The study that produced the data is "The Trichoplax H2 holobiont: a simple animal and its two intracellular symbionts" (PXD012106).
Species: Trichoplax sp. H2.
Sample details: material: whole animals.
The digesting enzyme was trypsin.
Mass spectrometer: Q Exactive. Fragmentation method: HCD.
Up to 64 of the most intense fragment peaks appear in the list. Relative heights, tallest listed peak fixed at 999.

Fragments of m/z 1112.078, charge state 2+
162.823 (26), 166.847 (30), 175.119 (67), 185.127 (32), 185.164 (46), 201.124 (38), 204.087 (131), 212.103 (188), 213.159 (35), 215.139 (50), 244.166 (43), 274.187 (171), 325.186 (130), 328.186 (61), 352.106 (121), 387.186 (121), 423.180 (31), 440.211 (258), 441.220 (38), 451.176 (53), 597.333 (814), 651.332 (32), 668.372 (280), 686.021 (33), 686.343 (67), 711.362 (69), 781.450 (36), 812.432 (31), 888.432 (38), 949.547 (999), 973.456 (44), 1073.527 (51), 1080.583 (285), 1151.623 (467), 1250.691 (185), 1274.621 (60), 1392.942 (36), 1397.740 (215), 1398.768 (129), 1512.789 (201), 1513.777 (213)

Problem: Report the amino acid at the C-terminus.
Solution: Arginine (R).

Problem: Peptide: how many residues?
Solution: Number of residues: 21.

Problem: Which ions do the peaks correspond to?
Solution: [(175.119, "y1 +R"), (274.187, "y2 +V"), (597.333, "y5 +PPE"), (668.372, "y6 +A"), (781.450, "y7 +L"), (949.547, "y9 +PA"), (1080.583, "y10 +M"), (1151.623, "y11 +A"), (1250.691, "y12 +V"), (1397.740, "y13 +F"), (1512.789, "y14 +D"), (215.139, "b2 +LT"), (387.186, "b4 +GD"), (711.362, "b7 +PNL"), (973.456, "b9 +DF"), (1274.621, "b12 +VAM"), (244.166, "a3"), (185.127, "int AL"), (212.103, "int PN"), (325.186, "int PNL"), (440.211, "int DPNL")]

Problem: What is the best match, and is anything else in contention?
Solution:
- LTGDPNLDFVAMPALAPPEVR (99%)

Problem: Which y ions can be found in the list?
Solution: y1, y2, y5, y6, y7, y9, y10, y11, y12, y13 and y14.

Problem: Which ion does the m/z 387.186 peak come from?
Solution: m/z 387.186 is identified as b4, representing the first 4 residues (LTGD), charge 1+.

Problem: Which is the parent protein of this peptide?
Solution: GTP-binding nuclear protein (TRIADDRAFT_50649, B3S4L7, Trichoplax adhaerens), residues 172 to 192.